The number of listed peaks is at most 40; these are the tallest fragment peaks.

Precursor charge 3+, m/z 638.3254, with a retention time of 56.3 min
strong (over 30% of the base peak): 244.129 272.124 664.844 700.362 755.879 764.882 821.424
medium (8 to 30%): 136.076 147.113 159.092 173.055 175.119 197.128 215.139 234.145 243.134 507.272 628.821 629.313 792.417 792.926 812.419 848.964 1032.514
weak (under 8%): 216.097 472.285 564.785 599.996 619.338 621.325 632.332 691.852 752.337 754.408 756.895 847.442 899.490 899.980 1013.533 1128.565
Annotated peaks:
147.113	y1
173.055	b2
215.139	internal IE-CO
216.097	internal QS
234.145	y2
243.134	internal IE
244.129	a3
272.124	b3
507.272	y9++
564.785	y10++
619.338	y6
621.325	y11++
664.844	y12++
691.852	y13-NH3++
700.362	y13++
755.879	y14-H2O++
764.882	y14++
812.419	y15-H2O++
821.424	y15++
1013.533	y9
1128.565	y10
Match: DGVIEASIDHEKGTVQSK (confidence 99%)
Formula: C80H133N23O31
Theoretical neutral mass: 1911.9538 Da
Precursor error: +0.3 ppm
Share of listed intensity explained: 73%
Backbone bonds with an ion: 11 of 17
Species: Nematostella vectensis
Observed mass: 1911.954 Da
Stretches of unproven order: D1-G2, H10-K12, G13-Q16

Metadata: Species of origin: Nematostella vectensis. For digestion, trypsin was used. Acquisition: HCD on Q Exactive.